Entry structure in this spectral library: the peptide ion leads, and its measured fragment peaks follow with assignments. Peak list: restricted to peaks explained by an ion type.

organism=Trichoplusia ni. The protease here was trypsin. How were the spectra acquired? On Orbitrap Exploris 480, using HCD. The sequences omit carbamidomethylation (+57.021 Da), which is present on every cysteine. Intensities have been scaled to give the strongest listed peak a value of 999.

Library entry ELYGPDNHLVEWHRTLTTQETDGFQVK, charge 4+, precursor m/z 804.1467
    120.081:159 [immonium F]
    129.102:445 [y1-H2O]
    130.086:105 [y1-NH3]
    136.076:999 [immonium Y]
    147.113:137 [y1]
    215.139:958 [a2]
    225.123:84 [b2-H2O]
    243.133:296 [b2]
    246.181:121 [y2]
    388.185:103 [b3-H2O]
    578.329:292 [y5]
    634.296:62 [b11++]
    693.356:214 [y6]
    794.405:270 [y7]
    880.953:84 [y15++]
    905.441:65 [y8-H2O]
    906.449:67 [y8-H2O isotope]
    917.788:220 [y23+++]
    923.447:167 [y8]
    936.795:505 [y24+++]
    973.985:98 [y16++]
    991.149:357 [y25+++]
    1038.503:96 [y17++]
    1051.513:62 [y9]
    1088.040:170 [y18++]
    1144.586:135 [y19++]
    1213.113:85 [y20++]
    1253.589:84 [y11]
ID confidence: very strong

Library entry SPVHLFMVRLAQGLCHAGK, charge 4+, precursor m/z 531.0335
    120.081:353 [immonium F]
    129.102:368 [y1-H2O]
    130.086:206 [y1-NH3]
    133.043:328 [immonium C(cam)]
    147.113:334 [y1]
    157.097:808 [a2]
    185.092:858 [b2]
    204.134:295 [y2]
    209.140:226 [internal VH-CO]
    223.156:365 [internal HL-CO]
    237.135:389 [internal VH]
    251.150:513 [internal HL]
    275.171:555 [y3]
    298.098:302 [internal CH]
    343.177:228 [y6++]
    412.231:223 [y4]
    421.220:255 [b4]
    456.242:244 [b8++]
    460.247:349 [y16++++]
    509.279:357 [y18++++]
    534.299:370 [b5]
    572.262:537 [y5]
    613.328:999 [y16+++]
    626.357:382 [b11++]
    655.362:314 [y12++]
    718.896:779 [b13++]
    720.884:706 [y13++]
    794.419:978 [y14++]
    850.959:751 [y15++]
ID confidence: very strong